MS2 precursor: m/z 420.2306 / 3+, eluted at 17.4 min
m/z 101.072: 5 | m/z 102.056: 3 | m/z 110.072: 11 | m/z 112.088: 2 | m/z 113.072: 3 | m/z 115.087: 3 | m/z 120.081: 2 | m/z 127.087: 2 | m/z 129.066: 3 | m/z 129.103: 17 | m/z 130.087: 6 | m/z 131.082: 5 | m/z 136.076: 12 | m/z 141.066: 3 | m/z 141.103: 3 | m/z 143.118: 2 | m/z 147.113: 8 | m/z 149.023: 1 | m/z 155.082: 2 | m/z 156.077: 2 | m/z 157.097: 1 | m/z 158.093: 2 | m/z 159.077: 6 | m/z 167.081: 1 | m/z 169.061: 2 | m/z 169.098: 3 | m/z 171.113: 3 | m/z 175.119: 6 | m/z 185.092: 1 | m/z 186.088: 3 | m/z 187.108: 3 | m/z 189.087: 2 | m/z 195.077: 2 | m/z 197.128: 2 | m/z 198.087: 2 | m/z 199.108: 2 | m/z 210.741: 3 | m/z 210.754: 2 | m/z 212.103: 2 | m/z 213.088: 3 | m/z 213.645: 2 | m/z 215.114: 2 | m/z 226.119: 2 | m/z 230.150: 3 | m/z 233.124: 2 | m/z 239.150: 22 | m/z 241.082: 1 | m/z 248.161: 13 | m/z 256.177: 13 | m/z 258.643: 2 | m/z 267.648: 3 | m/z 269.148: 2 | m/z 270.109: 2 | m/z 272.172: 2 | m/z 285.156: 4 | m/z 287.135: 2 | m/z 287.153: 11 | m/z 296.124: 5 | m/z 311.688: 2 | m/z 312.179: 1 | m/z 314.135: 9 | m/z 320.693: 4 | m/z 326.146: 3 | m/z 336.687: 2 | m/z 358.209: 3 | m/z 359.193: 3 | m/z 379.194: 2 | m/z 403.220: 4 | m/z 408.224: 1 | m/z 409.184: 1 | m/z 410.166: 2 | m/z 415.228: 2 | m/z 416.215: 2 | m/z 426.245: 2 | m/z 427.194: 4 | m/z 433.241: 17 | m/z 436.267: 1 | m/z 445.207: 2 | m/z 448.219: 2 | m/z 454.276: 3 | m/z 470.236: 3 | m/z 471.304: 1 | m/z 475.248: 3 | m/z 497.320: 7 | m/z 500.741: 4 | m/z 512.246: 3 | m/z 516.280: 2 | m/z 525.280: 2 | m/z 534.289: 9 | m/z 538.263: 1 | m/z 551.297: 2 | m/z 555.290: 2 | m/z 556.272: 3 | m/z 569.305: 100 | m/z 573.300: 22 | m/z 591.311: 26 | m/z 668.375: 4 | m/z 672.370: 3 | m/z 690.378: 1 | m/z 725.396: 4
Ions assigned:
101.072  Q immonium
112.088  R-NH3 immonium
129.103  y1-H2O
130.087  y1-NH3
131.082  int(GT-CO)
141.066  int(GT-H2O)
147.113  y1
157.097  int(VG)
158.093  int(GQ-CO)
159.077  int(GT)
171.113  int(PT-CO)
186.088  int(GQ)
199.108  int(PT)
230.150  y2-H2O
239.150  b2-NH3
248.161  y2
256.177  b2
258.643  y5-H2O++
267.648  y5++
285.156  b5++
287.135  int(TGQ)
287.153  y6-H2O++
296.124  int(PTD-H2O)
314.135  int(PTD)
336.687  y7-H2O++
358.209  y3-H2O
359.193  y3-NH3
415.228  y4-H2O
416.215  y4-NH3
433.241  y4
436.267  b4-H2O
454.276  b4
470.236  int(RPTD)
516.280  y5-H2O
534.289  y5
551.297  b5-H2O
569.305  b5
573.300  y6-H2O
591.311  y6
668.375  b6
672.370  y7-H2O
690.378  y7
725.396  b7
Proposed peptide: VRPTDVGTGQTK
Reliability: 99%
PTMs: none
Error: +1.8 ppm
Measured neutral mass: 1257.670 Da
Order taken from the database: V1-R2, P3-T4, G9-Q10

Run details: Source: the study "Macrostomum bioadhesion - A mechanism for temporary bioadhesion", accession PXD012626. The biological source of the sample is Macrostomum lignano. The sample: strain: DV1; material: tail tissue; extract: deglycosylated. Digested with trypsin. MS2 spectra: HCD, acquired on Q Exactive.